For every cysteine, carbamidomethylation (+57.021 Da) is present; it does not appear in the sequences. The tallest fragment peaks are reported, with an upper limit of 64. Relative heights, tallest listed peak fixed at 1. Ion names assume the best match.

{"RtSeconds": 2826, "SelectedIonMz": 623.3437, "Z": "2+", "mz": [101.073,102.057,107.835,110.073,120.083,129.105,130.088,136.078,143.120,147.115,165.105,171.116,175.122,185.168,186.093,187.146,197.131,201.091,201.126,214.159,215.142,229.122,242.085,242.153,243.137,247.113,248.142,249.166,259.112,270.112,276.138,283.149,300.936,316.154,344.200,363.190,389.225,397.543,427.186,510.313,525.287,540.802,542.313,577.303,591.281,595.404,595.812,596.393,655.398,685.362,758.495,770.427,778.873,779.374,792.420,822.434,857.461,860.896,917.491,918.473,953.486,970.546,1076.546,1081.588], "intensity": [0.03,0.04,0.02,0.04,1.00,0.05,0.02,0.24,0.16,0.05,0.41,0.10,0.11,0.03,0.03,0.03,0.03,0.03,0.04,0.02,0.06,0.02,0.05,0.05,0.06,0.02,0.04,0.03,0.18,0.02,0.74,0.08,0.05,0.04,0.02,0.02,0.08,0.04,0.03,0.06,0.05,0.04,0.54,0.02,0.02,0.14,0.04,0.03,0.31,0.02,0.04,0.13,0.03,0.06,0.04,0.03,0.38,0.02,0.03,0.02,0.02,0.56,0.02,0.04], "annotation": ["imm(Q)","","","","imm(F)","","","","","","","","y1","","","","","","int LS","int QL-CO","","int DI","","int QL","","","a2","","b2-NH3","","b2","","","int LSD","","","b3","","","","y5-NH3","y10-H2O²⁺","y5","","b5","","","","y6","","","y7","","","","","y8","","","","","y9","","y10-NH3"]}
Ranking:
- FQLSDIPAAQR	0.99
Modified residues: none
Molecular formula: C55H88N16O17
Monoisotopic mass: 1244.6513 Da
Error: +17.3 ppm
Explained intensity: 65%
Bonds covered: 6 of 10
Neutral mass: 1244.673 Da

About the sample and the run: Conditions of this sample: material: bacterial cells; medium: meat simulation medium; time: exponential growth phase. Digestion enzyme: trypsin. Setup: Q Exactive HF-X, HCD.